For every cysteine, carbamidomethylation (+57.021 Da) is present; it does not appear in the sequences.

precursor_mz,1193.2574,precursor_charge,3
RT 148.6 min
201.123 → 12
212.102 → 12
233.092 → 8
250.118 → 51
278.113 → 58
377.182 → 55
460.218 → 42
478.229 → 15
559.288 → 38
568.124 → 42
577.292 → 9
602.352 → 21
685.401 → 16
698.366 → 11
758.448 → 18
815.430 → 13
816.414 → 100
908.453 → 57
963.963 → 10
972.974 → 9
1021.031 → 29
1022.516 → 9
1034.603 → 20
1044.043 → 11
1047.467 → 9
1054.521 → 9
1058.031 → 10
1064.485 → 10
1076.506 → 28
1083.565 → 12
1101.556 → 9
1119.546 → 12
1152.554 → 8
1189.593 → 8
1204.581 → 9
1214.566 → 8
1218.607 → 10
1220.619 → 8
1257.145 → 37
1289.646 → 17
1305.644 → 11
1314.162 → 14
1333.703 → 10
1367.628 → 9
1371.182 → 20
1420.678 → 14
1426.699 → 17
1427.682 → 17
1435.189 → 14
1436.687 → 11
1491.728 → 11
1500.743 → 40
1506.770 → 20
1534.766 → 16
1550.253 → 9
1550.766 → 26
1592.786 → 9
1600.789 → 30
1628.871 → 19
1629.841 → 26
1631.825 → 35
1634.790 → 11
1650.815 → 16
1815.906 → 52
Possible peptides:
1) NYVTVMQNNPLTSGLEPSPPQCDYIRPSLTGK as its M+1 isotope - very likely, 90%
PTMs: only the fixed ones | Molecular formula: C155H246N42O51S2 | Intensity explained: 69% | Backbone bonds with an ion: 17 of 31 | From protein: SH2/SH3 adapter protein NCK1 (NCK1, P16333) | Protein's organism: Homo sapiens | Stretches of unproven order: N1-Y2, P10-T12, G14-L15, P17-S18, P20-D23, Y24-I25, P27-K32
Matched peaks: 816.414 (y14 2+), 278.113 (b2), 908.453 (y16 2+), 377.182 (b3), 1815.906 (y16), 250.118 (a2), 460.218 (b4-H2O), 1500.743 (y27 2+), 559.288 (b5-H2O), 1257.145 (y23 2+), 1631.825 (y14), 1600.789 (y29 2+), 1550.766 (y28 2+ 13C), 602.352 (y6), 1371.182 (y25 2+), 1034.603 (y9), 758.448 (y7), 1426.699 (y26-NH3 2+), 1534.766 (y13), 478.229 (b4), 1435.189 (y26 2+), 1314.162 (y24 2+), 1420.678 (y12-NH3), 212.102 (int(NP)), 201.123 (y4-NH3 2+), 1491.728 (y27-H2O 2+), 1305.644 (y24-NH3 2+), 963.963 (y17-H2O 2+), 1058.031 (y19 2+), 1064.485 (b9), 1047.467 (b9-NH3), 1101.556 (y20 2+), 972.974 (y17 2+), 577.292 (b5), 1550.253 (y28 2+)

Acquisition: Organism of origin: Homo sapiens. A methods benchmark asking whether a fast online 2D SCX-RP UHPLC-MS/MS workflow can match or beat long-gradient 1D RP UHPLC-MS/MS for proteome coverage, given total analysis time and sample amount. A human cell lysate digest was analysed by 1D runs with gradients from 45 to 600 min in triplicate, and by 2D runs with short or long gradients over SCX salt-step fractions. Recorded for this sample: material: cell lysate tryptic digest; method: 1D RP UHPLC-MS/MS, 240 min gradient. Cleavage enzyme: trypsin. Tandem mass spectra were obtained by HCD.